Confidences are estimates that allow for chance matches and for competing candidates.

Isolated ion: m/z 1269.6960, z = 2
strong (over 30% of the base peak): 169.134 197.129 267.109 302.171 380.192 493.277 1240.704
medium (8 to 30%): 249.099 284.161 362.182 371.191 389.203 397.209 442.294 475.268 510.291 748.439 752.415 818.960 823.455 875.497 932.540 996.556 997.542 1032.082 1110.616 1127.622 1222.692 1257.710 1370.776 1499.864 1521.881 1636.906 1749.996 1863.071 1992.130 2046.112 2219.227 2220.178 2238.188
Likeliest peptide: EHILPSLSHLLPALDLLEASSPVS
Assignment confidence: very strong, 99%
PTMs: none
Explained intensity: 86%
Source protein: Haloacid dehalogenase-like hydrolase domain-containing protein 3 (Hdhd3, A6J7V3)
Marked peaks: 302.171 is y3; 1240.704 is b11; 380.192 is b3; 267.109 is b2; 197.129 is PV internal; 493.277 is b4; 169.134 is PV-CO internal; 1127.622 is b10; 389.203 is y4; 1222.692 is b11-H2O; 875.497 is b16(2+); 818.960 is b15(2+); 996.556 is b18(2+); 397.209 is PALD internal; 362.182 is b3-H2O; 2046.112 is y20; 249.099 is b2-H2O; 475.268 is b4-H2O; 284.161 is y3-H2O; 510.291 is PALDL internal; 1636.906 is b15; 2219.227 is b21-H2O; 1749.996 is b16; 1863.071 is b17; 1032.082 is b19(2+); 1521.881 is b14; 1992.130 is b18; 371.191 is y4-H2O

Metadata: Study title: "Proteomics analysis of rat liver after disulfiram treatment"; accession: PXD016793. Taxonomy: Rattus norvegicus. Enzyme used for proteolysis: trypsin. Measured on Q Exactive (HCD).